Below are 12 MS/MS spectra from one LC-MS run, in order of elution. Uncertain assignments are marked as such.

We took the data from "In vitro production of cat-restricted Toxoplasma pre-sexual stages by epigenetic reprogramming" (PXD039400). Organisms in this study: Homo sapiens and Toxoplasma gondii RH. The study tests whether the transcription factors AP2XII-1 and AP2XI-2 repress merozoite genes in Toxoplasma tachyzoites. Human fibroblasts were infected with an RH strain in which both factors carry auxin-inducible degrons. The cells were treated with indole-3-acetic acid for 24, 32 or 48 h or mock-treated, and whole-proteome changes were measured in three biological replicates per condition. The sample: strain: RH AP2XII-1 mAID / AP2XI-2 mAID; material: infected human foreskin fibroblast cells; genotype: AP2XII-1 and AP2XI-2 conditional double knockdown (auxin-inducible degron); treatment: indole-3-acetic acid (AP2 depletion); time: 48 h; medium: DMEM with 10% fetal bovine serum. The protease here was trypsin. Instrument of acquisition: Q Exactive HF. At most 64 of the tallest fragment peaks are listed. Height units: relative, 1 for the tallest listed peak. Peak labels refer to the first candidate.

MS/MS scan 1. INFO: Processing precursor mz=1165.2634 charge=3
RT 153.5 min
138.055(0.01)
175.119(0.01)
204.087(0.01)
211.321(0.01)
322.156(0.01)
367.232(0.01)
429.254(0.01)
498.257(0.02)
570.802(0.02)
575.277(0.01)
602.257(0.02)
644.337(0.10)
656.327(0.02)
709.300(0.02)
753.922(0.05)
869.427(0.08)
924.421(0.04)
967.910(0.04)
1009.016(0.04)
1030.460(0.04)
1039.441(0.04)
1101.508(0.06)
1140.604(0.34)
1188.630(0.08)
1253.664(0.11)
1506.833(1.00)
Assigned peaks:
175.12	y1
644.34	y5
1140.60	y11
570.80	y11++
1506.83	y15
753.92	y15++
498.26	b5-H2O
367.23	int. PGVL
Proposed peptides:
  ETTLASEEVSAPASVSC[Carbamidomethyl]PAVPGVLPASAAVPDEKR isolated at M+1 (confidence 60%)

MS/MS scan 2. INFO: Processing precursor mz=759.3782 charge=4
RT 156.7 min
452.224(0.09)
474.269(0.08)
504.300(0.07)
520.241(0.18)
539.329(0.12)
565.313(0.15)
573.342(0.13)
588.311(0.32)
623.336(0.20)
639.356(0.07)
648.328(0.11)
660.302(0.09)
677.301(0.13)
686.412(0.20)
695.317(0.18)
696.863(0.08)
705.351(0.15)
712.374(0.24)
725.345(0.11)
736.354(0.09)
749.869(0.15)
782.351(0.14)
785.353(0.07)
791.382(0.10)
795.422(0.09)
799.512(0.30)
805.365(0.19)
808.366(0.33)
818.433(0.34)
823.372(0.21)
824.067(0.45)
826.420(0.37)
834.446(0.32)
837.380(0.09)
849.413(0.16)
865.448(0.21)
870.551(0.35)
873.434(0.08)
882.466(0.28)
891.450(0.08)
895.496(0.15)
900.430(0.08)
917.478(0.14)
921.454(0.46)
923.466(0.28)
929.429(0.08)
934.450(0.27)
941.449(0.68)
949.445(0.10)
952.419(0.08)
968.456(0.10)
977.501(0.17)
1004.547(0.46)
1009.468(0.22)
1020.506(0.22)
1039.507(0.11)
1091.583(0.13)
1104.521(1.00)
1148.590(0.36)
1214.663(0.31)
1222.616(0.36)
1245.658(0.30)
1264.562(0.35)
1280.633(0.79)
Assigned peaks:
474.27	y5
573.34	y6
686.41	y7
799.51	y8
870.55	y9
504.30	y10++
1091.58	y20++
1148.59	y21++
1280.63	b23++
Proposed peptides:
  LTSDM[Oxidation]SSNFC[Carbamidomethyl]SRPIDIDAHALIVAGAQK isolated at M+1 (confidence 90%)
Molecular formula: C128H209N37O44S2
Order taken from the database: L1-S7, F9-A18, A24-K28

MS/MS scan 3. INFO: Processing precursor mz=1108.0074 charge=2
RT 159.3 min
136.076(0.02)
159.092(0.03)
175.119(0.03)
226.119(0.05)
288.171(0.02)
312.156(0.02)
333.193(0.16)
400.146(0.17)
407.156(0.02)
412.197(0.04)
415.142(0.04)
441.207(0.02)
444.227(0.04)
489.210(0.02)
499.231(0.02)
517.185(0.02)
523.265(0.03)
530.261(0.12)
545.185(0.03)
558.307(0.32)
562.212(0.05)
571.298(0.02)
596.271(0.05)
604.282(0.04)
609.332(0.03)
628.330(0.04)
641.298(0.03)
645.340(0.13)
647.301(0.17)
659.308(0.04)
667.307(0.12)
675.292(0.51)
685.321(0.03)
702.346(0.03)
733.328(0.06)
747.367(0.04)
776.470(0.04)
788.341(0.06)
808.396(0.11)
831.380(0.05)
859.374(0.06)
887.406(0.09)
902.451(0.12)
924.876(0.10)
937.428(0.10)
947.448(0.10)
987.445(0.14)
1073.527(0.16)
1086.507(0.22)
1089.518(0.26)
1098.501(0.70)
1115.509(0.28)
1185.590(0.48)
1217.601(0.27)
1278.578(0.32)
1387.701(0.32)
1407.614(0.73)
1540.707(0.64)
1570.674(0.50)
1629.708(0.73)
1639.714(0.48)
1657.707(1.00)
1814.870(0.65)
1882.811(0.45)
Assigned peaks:
333.19	y2
558.31	y4
645.34	y5
808.40	y6
937.43	y7
1540.71	y12
415.14	b3
562.21	b4
675.29	b5
859.37	b7
987.45	b8
1115.51	b9
1278.58	b10
1407.61	b11
1570.67	b12
1657.71	b13
1882.81	b15
444.23	y3-NH3
545.19	b4-NH3
1639.71	b13-H2O
647.30	a5
1629.71	a13
226.12	int. PQ
499.23	int. SPQW
136.08	imm. Y
159.09	imm. W
Proposed peptides:
  C[Pyro-carbamidomethyl]RDFLPSQQYEYSPQWK (confidence 70%)

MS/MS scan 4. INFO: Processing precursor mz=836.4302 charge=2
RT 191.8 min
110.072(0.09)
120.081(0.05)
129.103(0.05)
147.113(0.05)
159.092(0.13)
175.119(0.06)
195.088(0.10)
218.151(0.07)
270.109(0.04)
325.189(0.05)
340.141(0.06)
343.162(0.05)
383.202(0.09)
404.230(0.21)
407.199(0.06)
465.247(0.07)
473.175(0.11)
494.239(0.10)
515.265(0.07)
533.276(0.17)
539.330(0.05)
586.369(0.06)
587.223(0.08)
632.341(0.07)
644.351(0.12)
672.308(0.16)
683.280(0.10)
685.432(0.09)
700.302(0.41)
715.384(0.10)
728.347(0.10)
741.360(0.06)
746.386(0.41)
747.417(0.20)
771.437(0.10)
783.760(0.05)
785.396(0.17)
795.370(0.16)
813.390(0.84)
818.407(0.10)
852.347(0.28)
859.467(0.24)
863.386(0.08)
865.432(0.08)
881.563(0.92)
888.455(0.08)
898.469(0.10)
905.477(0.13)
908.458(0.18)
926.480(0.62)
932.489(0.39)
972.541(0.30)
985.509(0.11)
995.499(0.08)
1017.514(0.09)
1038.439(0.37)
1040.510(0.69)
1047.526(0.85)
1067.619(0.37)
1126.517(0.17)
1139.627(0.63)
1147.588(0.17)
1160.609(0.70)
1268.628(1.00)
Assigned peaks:
147.11	y1
218.15	y2
404.23	y3
533.28	y4
632.34	y5
746.39	y6
859.47	y7
972.54	y8
195.09	b2
473.18	b4
587.22	b5
700.30	b6
813.39	b7
407.20	b7++
926.48	b8
1040.51	b9
1268.63	b11
129.10	y1-H2O
515.27	y4-H2O
1067.62	y9-H2O
340.14	b3-H2O
683.28	b6-NH3
795.37	b7-H2O
908.46	b8-H2O
672.31	a6
785.40	a7
343.16	int. DNL
110.07	imm. H
159.09	imm. W
Proposed peptides:
  HGYDNLLLNVEWAK (confidence 99%)
Molecular formula: C77H114N20O22
Order taken from the database: H1-G2, Y3-D4

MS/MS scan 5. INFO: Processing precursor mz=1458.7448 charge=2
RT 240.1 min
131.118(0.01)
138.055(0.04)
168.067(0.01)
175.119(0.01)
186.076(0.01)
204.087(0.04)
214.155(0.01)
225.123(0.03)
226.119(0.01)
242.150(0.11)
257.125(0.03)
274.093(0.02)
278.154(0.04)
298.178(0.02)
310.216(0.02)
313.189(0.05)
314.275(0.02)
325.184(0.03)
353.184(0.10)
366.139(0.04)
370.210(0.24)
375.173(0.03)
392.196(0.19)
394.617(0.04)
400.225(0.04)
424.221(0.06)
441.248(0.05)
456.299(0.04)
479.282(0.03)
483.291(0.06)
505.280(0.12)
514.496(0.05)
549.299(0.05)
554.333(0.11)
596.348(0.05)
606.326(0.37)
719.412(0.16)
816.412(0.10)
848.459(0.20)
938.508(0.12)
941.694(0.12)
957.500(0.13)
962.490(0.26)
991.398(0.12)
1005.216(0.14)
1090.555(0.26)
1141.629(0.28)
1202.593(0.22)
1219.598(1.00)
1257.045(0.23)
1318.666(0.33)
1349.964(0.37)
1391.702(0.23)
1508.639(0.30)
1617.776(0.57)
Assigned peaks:
278.15	y2
392.20	y3
505.28	y4
606.33	y5
719.41	y6
848.46	y7
962.49	y8
1090.56	y9
1219.60	y10
1318.67	y11
1617.78	y14
242.15	b2
370.21	b3
483.29	b4
554.33	b5
375.17	y3-NH3
225.12	b2-NH3
353.18	b3-NH3
214.16	a2
257.13	int. QQ
313.19	int. QLA
441.25	int. QQLA
Proposed peptides:
  LQQLASTLTENVNNAVEQNELTLNMK isolated at M+1 (confidence 90%)
  LQQLASTLTEN[Deamidated]VNNAVEQNELTLNMK (confidence 10%)
The extra dalton could be deamidation or an isotope peak.
Molecular formula: C122H207N35O45S
Order taken from the database: L1-Q2, S6-V12, N13-A15, M25-K26

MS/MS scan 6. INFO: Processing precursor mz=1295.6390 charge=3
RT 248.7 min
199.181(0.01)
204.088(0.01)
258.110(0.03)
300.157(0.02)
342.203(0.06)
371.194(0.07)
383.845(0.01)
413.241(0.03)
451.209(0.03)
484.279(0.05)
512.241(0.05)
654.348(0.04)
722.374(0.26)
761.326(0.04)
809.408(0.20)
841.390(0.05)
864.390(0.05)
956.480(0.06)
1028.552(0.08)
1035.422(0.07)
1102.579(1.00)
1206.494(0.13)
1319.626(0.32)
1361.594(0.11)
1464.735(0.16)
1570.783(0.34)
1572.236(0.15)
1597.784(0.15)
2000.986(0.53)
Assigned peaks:
512.24	y4
722.37	y6
809.41	y7
1102.58	y10
1319.63	y12
1464.74	y29++
1570.78	y31++
342.20	b3
413.24	b4
484.28	b5
199.18	a2
258.11	int. DAA
300.16	int. LDA
371.19	int. LDAA
Proposed peptides:
  ILDAAC[Carbamidomethyl]TPDGAASAAEALGKPLETLQ[Deamidated]GC[Carbamidomethyl]PPVSPLSYDK (confidence 85%)
Molecular formula: C168H270N42O59S2
Order taken from the database: I1-D3, C6-T7, P8-D9, G10-Q26, G27-C28, P29-V31, P33-L34, S35-K38

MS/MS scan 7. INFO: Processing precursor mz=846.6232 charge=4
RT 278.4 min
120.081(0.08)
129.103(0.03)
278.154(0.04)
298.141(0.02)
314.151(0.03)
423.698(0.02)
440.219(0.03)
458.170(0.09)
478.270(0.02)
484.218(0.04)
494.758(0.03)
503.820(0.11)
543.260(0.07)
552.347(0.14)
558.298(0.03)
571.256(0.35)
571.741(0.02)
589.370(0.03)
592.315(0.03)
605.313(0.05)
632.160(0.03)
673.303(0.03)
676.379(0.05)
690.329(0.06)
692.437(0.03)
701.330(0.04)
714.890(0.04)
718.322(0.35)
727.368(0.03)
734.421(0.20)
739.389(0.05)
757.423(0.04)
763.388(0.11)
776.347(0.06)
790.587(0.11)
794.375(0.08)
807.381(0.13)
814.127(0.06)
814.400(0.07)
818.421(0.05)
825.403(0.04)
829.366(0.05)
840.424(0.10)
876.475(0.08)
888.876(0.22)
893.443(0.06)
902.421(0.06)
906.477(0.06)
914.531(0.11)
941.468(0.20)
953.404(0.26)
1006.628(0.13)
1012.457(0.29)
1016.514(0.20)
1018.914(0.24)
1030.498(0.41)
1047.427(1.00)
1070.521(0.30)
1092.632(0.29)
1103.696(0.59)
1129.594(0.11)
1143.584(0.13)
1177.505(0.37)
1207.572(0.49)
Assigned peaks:
701.33	y10++
1177.51	y17-NH3++
120.08	imm. F
Proposed peptides:
  N[Deamidated]PPFDAEQLEHC[Carbamidomethyl]REEETWHTFRM[Oxidation]NHR (confidence 10%)
  NPPFDAEQ[Deamidated]LEHC[Carbamidomethyl]REEETWHTFRM[Oxidation]NHR (confidence 10%)
  NPPFDAEQLEHC[Carbamidomethyl]REEETWHTFRM[Oxidation]NHR isolated at M+1 (confidence 10%)
The extra dalton could be deamidation or an isotope peak.

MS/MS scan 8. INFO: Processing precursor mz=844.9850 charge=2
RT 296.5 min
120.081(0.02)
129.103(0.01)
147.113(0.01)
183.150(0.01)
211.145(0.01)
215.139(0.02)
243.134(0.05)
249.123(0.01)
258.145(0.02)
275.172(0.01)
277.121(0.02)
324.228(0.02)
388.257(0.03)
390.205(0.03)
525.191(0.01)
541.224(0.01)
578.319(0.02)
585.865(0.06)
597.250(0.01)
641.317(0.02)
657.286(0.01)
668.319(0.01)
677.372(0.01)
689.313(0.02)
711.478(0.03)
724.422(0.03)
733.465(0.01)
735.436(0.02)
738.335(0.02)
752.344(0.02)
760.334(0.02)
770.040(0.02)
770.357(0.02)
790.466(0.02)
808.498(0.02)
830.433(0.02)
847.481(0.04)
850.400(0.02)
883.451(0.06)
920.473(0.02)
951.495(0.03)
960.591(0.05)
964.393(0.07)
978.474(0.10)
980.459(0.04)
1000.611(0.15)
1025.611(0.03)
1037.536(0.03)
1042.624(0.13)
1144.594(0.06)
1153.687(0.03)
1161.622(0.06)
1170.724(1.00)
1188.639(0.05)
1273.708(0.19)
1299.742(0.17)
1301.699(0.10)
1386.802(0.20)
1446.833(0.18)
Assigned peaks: -
Proposed peptides: no confident match

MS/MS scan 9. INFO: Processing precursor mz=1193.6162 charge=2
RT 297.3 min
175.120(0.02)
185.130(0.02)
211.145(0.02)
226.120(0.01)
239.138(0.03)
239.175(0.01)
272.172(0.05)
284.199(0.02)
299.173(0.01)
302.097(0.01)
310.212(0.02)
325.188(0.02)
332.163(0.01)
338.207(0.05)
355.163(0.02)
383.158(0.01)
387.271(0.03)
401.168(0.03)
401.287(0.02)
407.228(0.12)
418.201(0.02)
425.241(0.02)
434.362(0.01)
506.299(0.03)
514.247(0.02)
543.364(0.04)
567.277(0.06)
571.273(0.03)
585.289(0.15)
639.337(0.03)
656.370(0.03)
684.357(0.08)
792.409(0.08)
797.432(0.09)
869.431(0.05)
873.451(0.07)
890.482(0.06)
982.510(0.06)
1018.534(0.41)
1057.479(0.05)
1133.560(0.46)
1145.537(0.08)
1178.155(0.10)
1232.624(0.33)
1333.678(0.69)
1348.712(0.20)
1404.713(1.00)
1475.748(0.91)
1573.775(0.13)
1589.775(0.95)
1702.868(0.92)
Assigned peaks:
175.12	y1
401.29	y3
543.36	y5
890.48	y7
1018.53	y8
1133.56	y9
1232.62	y10
1333.68	y11
1404.71	y12
1475.75	y13
1589.78	y14
1702.87	y15
185.13	b2
284.20	b3
585.29	b6
684.36	b7
797.43	b8
982.51	b10
873.45	y7-NH3
567.28	b6-H2O
299.17	int. LNA
302.10	int. EGD
401.17	int. VEGD
Proposed peptides:
  LAVEGDVLNAATVDQW[Dioxidation]EAALLR (confidence 90%)
Molecular formula: C104H168N28O36
Order taken from the database: L1-A2, E4-D6, W16-E17

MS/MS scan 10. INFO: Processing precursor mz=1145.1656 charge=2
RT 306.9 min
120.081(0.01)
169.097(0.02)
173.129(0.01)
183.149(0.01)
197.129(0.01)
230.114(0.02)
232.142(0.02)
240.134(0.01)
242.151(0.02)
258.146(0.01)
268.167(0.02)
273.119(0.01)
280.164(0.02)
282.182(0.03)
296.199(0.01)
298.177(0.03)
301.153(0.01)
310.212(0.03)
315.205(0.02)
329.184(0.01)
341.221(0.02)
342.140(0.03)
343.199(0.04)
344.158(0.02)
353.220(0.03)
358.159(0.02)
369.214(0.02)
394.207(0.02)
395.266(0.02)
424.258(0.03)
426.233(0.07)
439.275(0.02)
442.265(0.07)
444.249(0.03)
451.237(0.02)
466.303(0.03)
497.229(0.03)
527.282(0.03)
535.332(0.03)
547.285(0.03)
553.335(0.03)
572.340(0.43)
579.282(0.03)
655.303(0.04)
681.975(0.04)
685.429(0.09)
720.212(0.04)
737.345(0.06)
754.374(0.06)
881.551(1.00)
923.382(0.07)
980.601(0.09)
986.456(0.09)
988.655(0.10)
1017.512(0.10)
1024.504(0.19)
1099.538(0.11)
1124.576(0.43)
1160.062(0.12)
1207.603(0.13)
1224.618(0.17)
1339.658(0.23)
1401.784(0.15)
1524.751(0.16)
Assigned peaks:
572.34	y5
685.43	y6
881.55	y8
980.60	y9
442.27	b5
258.15	y2-NH3
296.20	b3-H2O
353.22	b4-H2O
424.26	b5-H2O
230.11	int. TGA
242.15	int. GAI
280.16	int. LPS-H2O
298.18	int. LPS
310.21	int. PVL
329.18	int. SIQ
343.20	int. TGAI
426.23	int. PSIQ
451.24	int. GFVF
120.08	imm. F
Proposed peptides:
  LVTGAITTTGFVFVPVLPSIQK isolated at M+1 (confidence 60%)

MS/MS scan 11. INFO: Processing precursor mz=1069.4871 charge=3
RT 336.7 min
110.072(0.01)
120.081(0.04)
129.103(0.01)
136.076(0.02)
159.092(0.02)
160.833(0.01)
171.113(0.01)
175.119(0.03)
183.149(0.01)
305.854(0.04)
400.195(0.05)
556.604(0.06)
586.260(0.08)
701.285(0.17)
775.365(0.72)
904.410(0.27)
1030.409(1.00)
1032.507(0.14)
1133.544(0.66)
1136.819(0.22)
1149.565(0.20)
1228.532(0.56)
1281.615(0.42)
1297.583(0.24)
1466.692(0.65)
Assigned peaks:
175.12	y1
775.37	y7
904.41	y8
1032.51	y9
1133.54	y10
1466.69	y12
400.20	b4
586.26	b6
701.29	b7
1030.41	b10
120.08	imm. F
159.09	imm. W
Proposed peptides:
  RAGDADDDVDVVSFFEWFTKEPSEEASR isolated at M+2 (confidence 90%)
Molecular formula: C140H202N36O51
Order taken from the database: R1-D4, A5-D6, D8-D10, V11-E16, W17-F18, P22-S27

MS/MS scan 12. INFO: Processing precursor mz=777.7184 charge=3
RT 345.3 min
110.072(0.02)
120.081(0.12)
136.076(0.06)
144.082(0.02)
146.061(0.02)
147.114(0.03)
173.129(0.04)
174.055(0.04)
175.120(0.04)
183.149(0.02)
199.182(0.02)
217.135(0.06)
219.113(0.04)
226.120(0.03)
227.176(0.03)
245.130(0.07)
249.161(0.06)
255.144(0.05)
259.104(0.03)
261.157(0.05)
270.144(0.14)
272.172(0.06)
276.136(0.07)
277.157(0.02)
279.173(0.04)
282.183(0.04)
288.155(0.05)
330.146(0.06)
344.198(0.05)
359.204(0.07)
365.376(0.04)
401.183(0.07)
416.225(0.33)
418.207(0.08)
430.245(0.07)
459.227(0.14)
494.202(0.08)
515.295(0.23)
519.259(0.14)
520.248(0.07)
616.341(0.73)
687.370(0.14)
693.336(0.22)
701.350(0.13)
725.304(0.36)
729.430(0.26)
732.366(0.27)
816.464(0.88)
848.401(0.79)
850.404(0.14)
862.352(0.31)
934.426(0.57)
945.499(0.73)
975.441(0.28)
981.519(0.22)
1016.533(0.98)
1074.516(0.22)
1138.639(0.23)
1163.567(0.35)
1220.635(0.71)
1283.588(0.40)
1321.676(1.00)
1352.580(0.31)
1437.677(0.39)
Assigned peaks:
147.11	y1
261.16	y2
725.30	y6
862.35	y7
975.44	y8
1074.52	y9
1352.58	y11
848.40	y14++
288.16	b3
270.14	b3-H2O
282.18	int. IAP
344.20	int. PFV
459.23	int. PFVD
110.07	imm. H
120.08	imm. F
136.08	imm. Y
Proposed peptides:
  SSLYIAPFVDYVLHSDMMNK isolated at M+1 (confidence 90%)
Molecular formula: C106H160N24O31S2
Order taken from the database: S1-L3, Y4-A6, P7-V9, D10-Y11, S15-M18